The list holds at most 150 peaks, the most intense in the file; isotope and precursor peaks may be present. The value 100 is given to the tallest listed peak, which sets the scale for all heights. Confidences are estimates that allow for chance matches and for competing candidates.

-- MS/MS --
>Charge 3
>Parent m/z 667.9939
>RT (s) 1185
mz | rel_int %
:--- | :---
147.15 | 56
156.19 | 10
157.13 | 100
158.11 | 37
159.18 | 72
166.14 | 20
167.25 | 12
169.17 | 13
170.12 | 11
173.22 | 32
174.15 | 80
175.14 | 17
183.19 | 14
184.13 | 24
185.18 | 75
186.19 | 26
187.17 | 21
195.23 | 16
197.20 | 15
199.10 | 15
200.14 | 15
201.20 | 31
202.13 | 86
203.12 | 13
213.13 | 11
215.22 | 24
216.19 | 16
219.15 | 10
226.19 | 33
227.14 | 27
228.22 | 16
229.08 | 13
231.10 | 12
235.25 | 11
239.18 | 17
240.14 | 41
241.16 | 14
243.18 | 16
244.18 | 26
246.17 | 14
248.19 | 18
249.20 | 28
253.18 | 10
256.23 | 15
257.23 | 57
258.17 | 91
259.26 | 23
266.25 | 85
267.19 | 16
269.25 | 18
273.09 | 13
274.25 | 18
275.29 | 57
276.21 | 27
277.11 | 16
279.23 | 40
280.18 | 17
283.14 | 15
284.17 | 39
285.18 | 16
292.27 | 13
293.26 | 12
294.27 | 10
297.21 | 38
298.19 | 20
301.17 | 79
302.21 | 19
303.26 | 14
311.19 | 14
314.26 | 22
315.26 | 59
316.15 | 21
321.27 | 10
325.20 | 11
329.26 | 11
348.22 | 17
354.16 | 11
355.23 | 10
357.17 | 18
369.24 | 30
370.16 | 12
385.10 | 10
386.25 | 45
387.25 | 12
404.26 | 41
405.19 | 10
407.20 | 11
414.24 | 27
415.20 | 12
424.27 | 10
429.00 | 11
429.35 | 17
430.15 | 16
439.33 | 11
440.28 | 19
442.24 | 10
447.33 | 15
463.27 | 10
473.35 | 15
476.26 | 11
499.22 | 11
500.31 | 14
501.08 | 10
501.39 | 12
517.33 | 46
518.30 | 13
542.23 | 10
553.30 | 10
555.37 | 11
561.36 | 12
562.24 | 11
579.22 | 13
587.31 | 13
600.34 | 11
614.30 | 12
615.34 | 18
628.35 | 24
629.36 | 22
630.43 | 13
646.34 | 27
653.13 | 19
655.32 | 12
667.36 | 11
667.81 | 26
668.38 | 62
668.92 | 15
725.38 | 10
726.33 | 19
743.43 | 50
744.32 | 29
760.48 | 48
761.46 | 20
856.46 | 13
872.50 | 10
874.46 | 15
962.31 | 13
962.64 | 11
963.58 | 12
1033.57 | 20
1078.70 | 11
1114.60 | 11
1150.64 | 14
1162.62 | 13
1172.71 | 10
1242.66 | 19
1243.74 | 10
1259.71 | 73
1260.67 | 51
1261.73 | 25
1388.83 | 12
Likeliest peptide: NSLYHKPESWNEIEQK
Confidence: 0.99
Runners-up: none found
PTMs: none | Elemental formula: C89H132N24O29 | Mass error: +0.3 ppm | Cleavages seen: 12 of 15 | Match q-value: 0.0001 | Protein's organism: Apis mellifera | Precursor neutral mass: 2000.960 Da | Stretches of unproven order: N1-S2, Y4-H5, S9-W10
Fragment ions:
202.13	b(2)
174.15	a(2)
1259.71	y(10)
159.18	immonium W
315.26	b(3)
257.23	y(2)-H2O
275.29	y(2)
147.15	y(1)
1260.67	y(10) M+1
743.43	b(6) or b(12)++
760.48	y(6)
517.33	y(4)
404.26	y(3)
297.21	b(3)-H2O
646.34	y(5)
184.13	b(2)-H2O
628.35	y(5)-H2O
1033.57	y(8)
761.46	y(6) M+1
1242.66	b(10)
615.34	b(5)
500.31	y(4)-NH3
518.30	y(4) M+1
1162.62	y(9)
1243.74	b(10) M+1
405.19	y(3) M+1
725.38	b(6)-H2O

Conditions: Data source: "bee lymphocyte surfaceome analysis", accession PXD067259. Taxon: Apis mellifera. The sample: material: hemocytes; extract: cell-surface tryptic shaving peptides. Digestion enzyme: trypsin. Instrument = Orbitrap Exploris 240; fragmentation = HCD. MS2 resolution: low (0.5 m/z tolerance).